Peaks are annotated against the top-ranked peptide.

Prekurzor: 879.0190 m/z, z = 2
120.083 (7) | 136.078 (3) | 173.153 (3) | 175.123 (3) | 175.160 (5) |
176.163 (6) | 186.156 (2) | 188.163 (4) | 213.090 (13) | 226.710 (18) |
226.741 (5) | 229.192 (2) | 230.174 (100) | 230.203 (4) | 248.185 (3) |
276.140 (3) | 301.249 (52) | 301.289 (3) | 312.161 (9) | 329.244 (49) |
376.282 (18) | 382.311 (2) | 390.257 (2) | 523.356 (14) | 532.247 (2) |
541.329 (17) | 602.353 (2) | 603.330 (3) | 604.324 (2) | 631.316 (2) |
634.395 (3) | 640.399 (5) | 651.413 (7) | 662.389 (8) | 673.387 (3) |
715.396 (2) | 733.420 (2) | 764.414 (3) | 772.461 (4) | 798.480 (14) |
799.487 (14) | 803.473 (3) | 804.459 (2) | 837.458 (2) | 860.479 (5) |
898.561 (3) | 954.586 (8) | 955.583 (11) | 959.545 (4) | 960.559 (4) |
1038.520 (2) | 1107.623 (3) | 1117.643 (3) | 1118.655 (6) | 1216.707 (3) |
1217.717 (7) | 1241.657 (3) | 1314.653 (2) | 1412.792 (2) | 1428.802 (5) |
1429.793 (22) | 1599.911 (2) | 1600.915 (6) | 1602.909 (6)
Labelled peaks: 376.282 = y1 +K(+229.16) | 523.356 = y2 +F | 651.413 = y3 +Q | 798.480 = y4 +F | 954.586 = y6 +GV | 1117.643 = y7 +Y | 1216.707 = y8 +V | 1428.802 = y10 +PD | 329.244 = b1 +(+229.16)-V | 541.329 = b3 +PD | 640.399 = b4 +V | 803.473 = b5 +Y | 860.479 = b6 +G | 959.545 = b7 +V | 634.395 = y3-NH3 | 301.249 = a1 | 213.090 = PD internal | 276.140 = FQ internal | 312.161 = PDV internal | 532.247 = PDVYG internal | 631.316 = PDVYGV internal | 120.083 = imm F | 136.078 = imm Y | 230.174 = whole tag | 799.487 = y4 iso1 | 960.559 = b7 iso1
Plausible peptides:
1. (+229.16)-VPDVYGVFQFK(+229.16) | 99%
Mods: a TMT 6/10/11-plex tag on the N-terminus and a TMT 6/10/11-plex tag on K11
Mass error: +15.3 ppm
Matched intensity: 68%
Bonds covered: 9 of 10
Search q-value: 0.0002
Observed mass: 1756.023 Da
Order not fixed by the main ion series: P2-D3

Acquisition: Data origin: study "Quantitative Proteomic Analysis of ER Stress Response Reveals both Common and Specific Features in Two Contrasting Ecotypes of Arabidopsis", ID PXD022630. Sample source (organism): Arabidopsis thaliana. The study compares the proteome response to endoplasmic reticulum stress, induced by tunicamycin, in seedlings of two Arabidopsis ecotypes (Col and Ler) differing in stress sensitivity, with a bzip28 bzip60 double mutant in the Col background as a further control. Untreated and treated seedlings were analysed in three biological replicates using TMT isobaric labelling, so each run holds a mix of conditions. Whole 9-day-old seedlings treated 12 h with 5 µg/mL tunicamycin or untreated; urea lysis, TCA precipitation, trypsin digestion, TMT labelling, high-pH reverse-phase fractionation, nanoLC-MS/MS on Q Exactive Plus. Conditions of this sample: material: whole seedlings. Enzyme: trypsin. Fragmentation was carried out by HCD.